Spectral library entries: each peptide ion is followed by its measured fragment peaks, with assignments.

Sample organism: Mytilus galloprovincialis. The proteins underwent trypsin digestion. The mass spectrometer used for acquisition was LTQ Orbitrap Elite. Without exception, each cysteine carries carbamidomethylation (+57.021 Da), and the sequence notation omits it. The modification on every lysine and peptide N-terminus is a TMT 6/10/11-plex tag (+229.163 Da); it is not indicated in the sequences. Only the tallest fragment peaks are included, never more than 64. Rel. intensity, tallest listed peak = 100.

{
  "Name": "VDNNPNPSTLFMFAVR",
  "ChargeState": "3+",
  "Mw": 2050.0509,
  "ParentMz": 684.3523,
  "peak_list": [
  {"mz": 672.347, "RelativeIntensity": 100, "label": "b4"},
  {"mz": 136.075, "RelativeIntensity": 72},
  {"mz": 558.305, "RelativeIntensity": 68, "label": "b3"},
  {"mz": 175.118, "RelativeIntensity": 56, "label": "y1"},
  {"mz": 1168.609, "RelativeIntensity": 56, "label": "y10"},
  {"mz": 230.168, "RelativeIntensity": 49, "label": "tag ion"},
  {"mz": 305.159, "RelativeIntensity": 46},
  {"mz": 120.080, "RelativeIntensity": 46, "label": "imm(F)"},
  {"mz": 444.262, "RelativeIntensity": 45, "label": "b2"},
  {"mz": 644.352, "RelativeIntensity": 43, "label": "a4"},
  {"mz": 201.086, "RelativeIntensity": 36},
  {"mz": 253.252, "RelativeIntensity": 33},
  {"mz": 261.267, "RelativeIntensity": 29},
  {"mz": 283.143, "RelativeIntensity": 28},
  {"mz": 167.080, "RelativeIntensity": 24},
  {"mz": 259.260, "RelativeIntensity": 23},
  {"mz": 485.246, "RelativeIntensity": 23},
  {"mz": 627.325, "RelativeIntensity": 22},
  {"mz": 212.102, "RelativeIntensity": 22},
  {"mz": 770.394, "RelativeIntensity": 22, "label": "y6"},
  {"mz": 259.273, "RelativeIntensity": 22},
  {"mz": 364.148, "RelativeIntensity": 22},
  {"mz": 268.127, "RelativeIntensity": 20, "label": "int. PST-H2O"},
  {"mz": 530.310, "RelativeIntensity": 19, "label": "a3"},
  {"mz": 158.092, "RelativeIntensity": 18, "label": "y1-NH3"},
  {"mz": 279.115, "RelativeIntensity": 17},
  {"mz": 468.220, "RelativeIntensity": 17},
  {"mz": 248.179, "RelativeIntensity": 17},
  {"mz": 257.266, "RelativeIntensity": 17},
  {"mz": 329.236, "RelativeIntensity": 16, "label": "b1"},
  {"mz": 257.254, "RelativeIntensity": 16},
  {"mz": 1071.556, "RelativeIntensity": 16, "label": "y9"},
  {"mz": 575.331, "RelativeIntensity": 16},
  {"mz": 173.091, "RelativeIntensity": 15},
  {"mz": 251.246, "RelativeIntensity": 15},
  {"mz": 984.524, "RelativeIntensity": 14, "label": "y8"},
  {"mz": 311.138, "RelativeIntensity": 13},
  {"mz": 838.427, "RelativeIntensity": 13},
  {"mz": 292.093, "RelativeIntensity": 12},
  {"mz": 286.138, "RelativeIntensity": 12, "label": "int. PST"},
  {"mz": 251.119, "RelativeIntensity": 12},
  {"mz": 1317.211, "RelativeIntensity": 12},
  {"mz": 671.385, "RelativeIntensity": 12},
  {"mz": 518.292, "RelativeIntensity": 12},
  {"mz": 832.021, "RelativeIntensity": 11},
  {"mz": 492.291, "RelativeIntensity": 11, "label": "y4"},
  {"mz": 184.107, "RelativeIntensity": 11},
  {"mz": 1512.539, "RelativeIntensity": 11},
  {"mz": 883.448, "RelativeIntensity": 11, "label": "b6"},
  {"mz": 1431.382, "RelativeIntensity": 11},
  {"mz": 301.242, "RelativeIntensity": 10, "label": "a1"},
  {"mz": 655.319, "RelativeIntensity": 10, "label": "b4-NH3"},
  {"mz": 1704.888, "RelativeIntensity": 10},
  {"mz": 1720.597, "RelativeIntensity": 10},
  {"mz": 1345.717, "RelativeIntensity": 9},
  {"mz": 362.205, "RelativeIntensity": 9, "label": "int. TLF"},
  {"mz": 1179.177, "RelativeIntensity": 9},
  {"mz": 257.160, "RelativeIntensity": 9, "label": "y2-NH3"},
  {"mz": 1473.199, "RelativeIntensity": 9},
  {"mz": 854.698, "RelativeIntensity": 9},
  {"mz": 870.865, "RelativeIntensity": 9},
  {"mz": 1462.754, "RelativeIntensity": 9},
  {"mz": 1263.947, "RelativeIntensity": 9},
  {"mz": 543.330, "RelativeIntensity": 9}
]
}
Chance of being right: 99%

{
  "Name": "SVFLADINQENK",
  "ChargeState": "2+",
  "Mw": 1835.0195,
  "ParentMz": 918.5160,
  "peak_list": [
  {"mz": 230.169, "RelativeIntensity": 100, "label": "tag ion"},
  {"mz": 259.274, "RelativeIntensity": 97},
  {"mz": 255.247, "RelativeIntensity": 75},
  {"mz": 255.260, "RelativeIntensity": 56},
  {"mz": 257.267, "RelativeIntensity": 47},
  {"mz": 862.484, "RelativeIntensity": 46, "label": "b6"},
  {"mz": 251.247, "RelativeIntensity": 46},
  {"mz": 563.337, "RelativeIntensity": 46, "label": "b3"},
  {"mz": 317.201, "RelativeIntensity": 42, "label": "b1"},
  {"mz": 416.269, "RelativeIntensity": 38, "label": "b2"},
  {"mz": 388.274, "RelativeIntensity": 24, "label": "a2"},
  {"mz": 676.420, "RelativeIntensity": 22, "label": "b4"},
  {"mz": 289.206, "RelativeIntensity": 17, "label": "a1"},
  {"mz": 490.316, "RelativeIntensity": 15, "label": "y2"},
  {"mz": 535.343, "RelativeIntensity": 15, "label": "a3"},
  {"mz": 376.274, "RelativeIntensity": 13, "label": "y1"},
  {"mz": 861.460, "RelativeIntensity": 11, "label": "y5"},
  {"mz": 375.311, "RelativeIntensity": 10},
  {"mz": 619.359, "RelativeIntensity": 8, "label": "y3"},
  {"mz": 747.465, "RelativeIntensity": 8},
  {"mz": 974.541, "RelativeIntensity": 8, "label": "y6"},
  {"mz": 975.565, "RelativeIntensity": 8, "label": "b7"},
  {"mz": 648.425, "RelativeIntensity": 7, "label": "a4"},
  {"mz": 351.311, "RelativeIntensity": 7},
  {"mz": 1089.609, "RelativeIntensity": 6, "label": "b8"},
  {"mz": 300.155, "RelativeIntensity": 6, "label": "int. LAD"},
  {"mz": 398.258, "RelativeIntensity": 6, "label": "b2-H2O"},
  {"mz": 1160.606, "RelativeIntensity": 5, "label": "y8"},
  {"mz": 186.152, "RelativeIntensity": 5},
  {"mz": 120.080, "RelativeIntensity": 4, "label": "imm(F)"},
  {"mz": 1679.869, "RelativeIntensity": 4},
  {"mz": 730.390, "RelativeIntensity": 4, "label": "y4-NH3"},
  {"mz": 447.222, "RelativeIntensity": 4, "label": "int. FLAD"},
  {"mz": 248.180, "RelativeIntensity": 4},
  {"mz": 747.413, "RelativeIntensity": 3, "label": "y4"},
  {"mz": 229.166, "RelativeIntensity": 3},
  {"mz": 233.164, "RelativeIntensity": 3, "label": "int. FL-CO"},
  {"mz": 173.149, "RelativeIntensity": 3},
  {"mz": 330.269, "RelativeIntensity": 3},
  {"mz": 790.496, "RelativeIntensity": 3},
  {"mz": 1090.590, "RelativeIntensity": 3},
  {"mz": 261.158, "RelativeIntensity": 3, "label": "int. FL"},
  {"mz": 719.458, "RelativeIntensity": 2},
  {"mz": 1681.895, "RelativeIntensity": 2},
  {"mz": 519.346, "RelativeIntensity": 2},
  {"mz": 175.156, "RelativeIntensity": 2},
  {"mz": 1420.742, "RelativeIntensity": 2},
  {"mz": 219.148, "RelativeIntensity": 2, "label": "int. VF-CO"},
  {"mz": 1274.682, "RelativeIntensity": 2},
  {"mz": 844.427, "RelativeIntensity": 2, "label": "y5-NH3"},
  {"mz": 473.290, "RelativeIntensity": 2, "label": "y2-NH3"},
  {"mz": 243.108, "RelativeIntensity": 2, "label": "int. NQ"},
  {"mz": 313.242, "RelativeIntensity": 2},
  {"mz": 1533.779, "RelativeIntensity": 2},
  {"mz": 370.265, "RelativeIntensity": 2},
  {"mz": 1346.709, "RelativeIntensity": 2, "label": "b10"},
  {"mz": 247.143, "RelativeIntensity": 2, "label": "int. VF"},
  {"mz": 287.191, "RelativeIntensity": 2},
  {"mz": 1218.659, "RelativeIntensity": 2},
  {"mz": 601.344, "RelativeIntensity": 2, "label": "y3-H2O"},
  {"mz": 199.197, "RelativeIntensity": 2},
  {"mz": 316.164, "RelativeIntensity": 2},
  {"mz": 534.338, "RelativeIntensity": 2},
  {"mz": 1416.754, "RelativeIntensity": 2}
]
}
Chance of being right: 99%

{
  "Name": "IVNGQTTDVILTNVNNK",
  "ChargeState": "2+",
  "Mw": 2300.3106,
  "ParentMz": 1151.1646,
  "peak_list": [
  {"mz": 230.170, "RelativeIntensity": 100, "label": "tag ion"},
  {"mz": 257.255, "RelativeIntensity": 58},
  {"mz": 261.269, "RelativeIntensity": 52},
  {"mz": 259.274, "RelativeIntensity": 50},
  {"mz": 259.262, "RelativeIntensity": 43},
  {"mz": 253.253, "RelativeIntensity": 39},
  {"mz": 343.254, "RelativeIntensity": 37, "label": "b1"},
  {"mz": 1058.568, "RelativeIntensity": 33, "label": "b8"},
  {"mz": 315.259, "RelativeIntensity": 31, "label": "a1"},
  {"mz": 257.268, "RelativeIntensity": 28},
  {"mz": 251.247, "RelativeIntensity": 24},
  {"mz": 604.362, "RelativeIntensity": 16, "label": "y3"},
  {"mz": 442.322, "RelativeIntensity": 16, "label": "b2"},
  {"mz": 1157.635, "RelativeIntensity": 14, "label": "b9"},
  {"mz": 556.365, "RelativeIntensity": 12, "label": "b3"},
  {"mz": 741.446, "RelativeIntensity": 12, "label": "b5"},
  {"mz": 376.276, "RelativeIntensity": 11, "label": "y1"},
  {"mz": 1270.723, "RelativeIntensity": 9, "label": "b10"},
  {"mz": 490.319, "RelativeIntensity": 9, "label": "y2"},
  {"mz": 713.453, "RelativeIntensity": 9, "label": "a5"},
  {"mz": 613.388, "RelativeIntensity": 7, "label": "b4"},
  {"mz": 188.160, "RelativeIntensity": 7},
  {"mz": 918.521, "RelativeIntensity": 7, "label": "y6"},
  {"mz": 817.475, "RelativeIntensity": 6, "label": "y5"},
  {"mz": 351.311, "RelativeIntensity": 5},
  {"mz": 630.412, "RelativeIntensity": 5},
  {"mz": 703.433, "RelativeIntensity": 5, "label": "y4"},
  {"mz": 1144.674, "RelativeIntensity": 4},
  {"mz": 1041.532, "RelativeIntensity": 4, "label": "b8-NH3"},
  {"mz": 1031.607, "RelativeIntensity": 4, "label": "y7"},
  {"mz": 842.495, "RelativeIntensity": 4, "label": "b6"},
  {"mz": 986.577, "RelativeIntensity": 4},
  {"mz": 414.327, "RelativeIntensity": 4, "label": "a2"},
  {"mz": 1040.545, "RelativeIntensity": 3},
  {"mz": 1243.730, "RelativeIntensity": 3},
  {"mz": 342.271, "RelativeIntensity": 3},
  {"mz": 186.153, "RelativeIntensity": 3},
  {"mz": 528.369, "RelativeIntensity": 3, "label": "a3"},
  {"mz": 330.270, "RelativeIntensity": 3},
  {"mz": 417.198, "RelativeIntensity": 3, "label": "int. TTDV"},
  {"mz": 318.130, "RelativeIntensity": 3, "label": "int. TTD"},
  {"mz": 313.244, "RelativeIntensity": 3},
  {"mz": 1271.706, "RelativeIntensity": 3},
  {"mz": 214.119, "RelativeIntensity": 3},
  {"mz": 587.332, "RelativeIntensity": 2, "label": "y3-NH3"},
  {"mz": 229.167, "RelativeIntensity": 2},
  {"mz": 1129.629, "RelativeIntensity": 2},
  {"mz": 459.348, "RelativeIntensity": 2},
  {"mz": 1384.787, "RelativeIntensity": 2},
  {"mz": 173.150, "RelativeIntensity": 2},
  {"mz": 800.440, "RelativeIntensity": 2, "label": "y5-NH3"},
  {"mz": 175.156, "RelativeIntensity": 2},
  {"mz": 1226.719, "RelativeIntensity": 2},
  {"mz": 1140.601, "RelativeIntensity": 2, "label": "b9-NH3"},
  {"mz": 473.290, "RelativeIntensity": 2, "label": "y2-NH3"},
  {"mz": 570.306, "RelativeIntensity": 2},
  {"mz": 229.186, "RelativeIntensity": 2},
  {"mz": 1255.913, "RelativeIntensity": 2},
  {"mz": 898.511, "RelativeIntensity": 2},
  {"mz": 316.150, "RelativeIntensity": 2, "label": "int. TDV"},
  {"mz": 759.453, "RelativeIntensity": 2},
  {"mz": 216.098, "RelativeIntensity": 2},
  {"mz": 213.160, "RelativeIntensity": 2},
  {"mz": 1914.775, "RelativeIntensity": 2}
]
}
Chance of being right: 99%